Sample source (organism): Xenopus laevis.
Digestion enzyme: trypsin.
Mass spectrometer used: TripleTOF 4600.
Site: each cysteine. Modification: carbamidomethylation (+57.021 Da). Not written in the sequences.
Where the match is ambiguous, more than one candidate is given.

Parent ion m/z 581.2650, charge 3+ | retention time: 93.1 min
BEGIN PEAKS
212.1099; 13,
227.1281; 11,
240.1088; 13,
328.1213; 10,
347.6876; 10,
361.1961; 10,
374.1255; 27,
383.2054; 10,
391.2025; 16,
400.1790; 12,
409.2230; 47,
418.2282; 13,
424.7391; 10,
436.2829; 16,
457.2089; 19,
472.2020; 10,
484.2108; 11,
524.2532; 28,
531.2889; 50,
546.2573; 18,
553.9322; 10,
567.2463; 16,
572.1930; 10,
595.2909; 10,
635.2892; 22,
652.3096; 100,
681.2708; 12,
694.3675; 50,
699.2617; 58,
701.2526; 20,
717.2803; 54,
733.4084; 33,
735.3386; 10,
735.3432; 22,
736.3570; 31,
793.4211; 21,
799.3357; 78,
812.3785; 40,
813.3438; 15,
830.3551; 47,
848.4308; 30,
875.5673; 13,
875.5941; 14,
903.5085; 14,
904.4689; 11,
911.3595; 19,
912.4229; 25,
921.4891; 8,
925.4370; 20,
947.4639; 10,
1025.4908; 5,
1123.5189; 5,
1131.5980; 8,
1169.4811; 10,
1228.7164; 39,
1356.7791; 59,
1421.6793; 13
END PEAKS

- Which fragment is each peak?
  y3 at 409.2230 | y4 at 524.2532 | y5 at 652.3096 | y6 at 799.3357 | y6++ at 400.1790 | y7 at 912.4229 | y8 at 1025.4908 | y10++ at 635.2892 | b6 at 717.2803 | b7 at 830.3551 | y3-H2O at 391.2025 | y6-CH4SO at 735.3432 | y7-CH4SO at 848.4308 | y9-NH3 at 1123.5189 | b6-H2O at 699.2617 | b7-NH3 at 813.3438 | b8-H2O at 925.4370

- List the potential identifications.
  QQSEEDLLM[+15.9949]QDFSR
Posterior probability: 99%

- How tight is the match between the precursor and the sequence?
  Computed m/z 581.2614, giving +6.1 ppm error.

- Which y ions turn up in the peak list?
  y3, y4, y5, y6, y7, y8 and y10.

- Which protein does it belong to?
  Translocon-associated protein subunit gamma (ssr3.S, Q90YB2), residues 9 to 22.

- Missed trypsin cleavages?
  The peptide contains none.